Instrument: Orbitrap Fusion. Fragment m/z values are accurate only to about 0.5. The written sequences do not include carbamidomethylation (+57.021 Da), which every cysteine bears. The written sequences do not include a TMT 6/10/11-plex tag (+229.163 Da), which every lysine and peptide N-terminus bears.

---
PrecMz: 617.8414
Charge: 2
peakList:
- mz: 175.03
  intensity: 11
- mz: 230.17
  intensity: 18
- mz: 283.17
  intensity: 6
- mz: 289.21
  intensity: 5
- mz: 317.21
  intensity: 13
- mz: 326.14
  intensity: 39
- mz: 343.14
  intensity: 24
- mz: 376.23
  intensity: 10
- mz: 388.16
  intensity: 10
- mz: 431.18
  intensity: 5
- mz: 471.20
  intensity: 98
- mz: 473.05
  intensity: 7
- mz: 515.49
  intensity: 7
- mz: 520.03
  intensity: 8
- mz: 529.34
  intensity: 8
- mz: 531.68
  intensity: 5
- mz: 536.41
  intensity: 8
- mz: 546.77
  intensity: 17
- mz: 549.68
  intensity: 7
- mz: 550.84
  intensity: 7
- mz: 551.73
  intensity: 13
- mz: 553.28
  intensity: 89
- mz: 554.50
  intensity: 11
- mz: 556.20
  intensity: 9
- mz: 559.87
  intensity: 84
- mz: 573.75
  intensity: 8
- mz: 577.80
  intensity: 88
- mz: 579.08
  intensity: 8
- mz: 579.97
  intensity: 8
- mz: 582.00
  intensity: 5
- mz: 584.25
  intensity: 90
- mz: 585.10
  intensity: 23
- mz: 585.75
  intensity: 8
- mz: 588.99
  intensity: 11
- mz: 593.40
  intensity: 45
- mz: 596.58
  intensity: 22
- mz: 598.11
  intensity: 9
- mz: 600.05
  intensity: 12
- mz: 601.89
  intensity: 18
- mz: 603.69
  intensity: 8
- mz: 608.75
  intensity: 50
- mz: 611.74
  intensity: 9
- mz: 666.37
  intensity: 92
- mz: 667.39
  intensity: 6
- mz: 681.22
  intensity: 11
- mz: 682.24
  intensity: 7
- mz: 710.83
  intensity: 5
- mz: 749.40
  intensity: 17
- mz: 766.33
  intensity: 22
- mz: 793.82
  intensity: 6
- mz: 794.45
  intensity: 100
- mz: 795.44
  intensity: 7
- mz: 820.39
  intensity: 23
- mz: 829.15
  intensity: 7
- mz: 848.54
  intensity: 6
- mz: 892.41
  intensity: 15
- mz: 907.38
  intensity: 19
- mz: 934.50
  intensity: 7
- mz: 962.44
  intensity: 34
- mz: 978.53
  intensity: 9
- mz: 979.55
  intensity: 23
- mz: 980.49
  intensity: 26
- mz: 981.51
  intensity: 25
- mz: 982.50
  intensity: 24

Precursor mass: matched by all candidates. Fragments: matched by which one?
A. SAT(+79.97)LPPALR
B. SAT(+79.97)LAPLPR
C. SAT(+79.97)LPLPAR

Candidate C: SAT(+79.97)LPLPAR. The matched b and y ions number 6 for A, 6 for B and 8 for C.

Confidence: 99%
Interpreted peaks: y1 = 175.03, a1 = 289.21, b1 = 317.21, y3-NH3 = 326.14, y3 = 343.14, b2 = 388.16, b3-H3PO4 = 471.20, y5 = 553.28, b4-H3PO4 = 584.25, b4-H3PO4 isotope = 585.10, precursor-H2O++ = 608.75, y6 = 666.37, y6 isotope = 667.39, b5-H3PO4 = 681.22, y7-H3PO4 = 749.40, b6-H3PO4 = 794.45, b6-H3PO4 isotope = 795.44, y8-H3PO4 = 820.39, b6 = 892.41, b8-H3PO4 = 962.44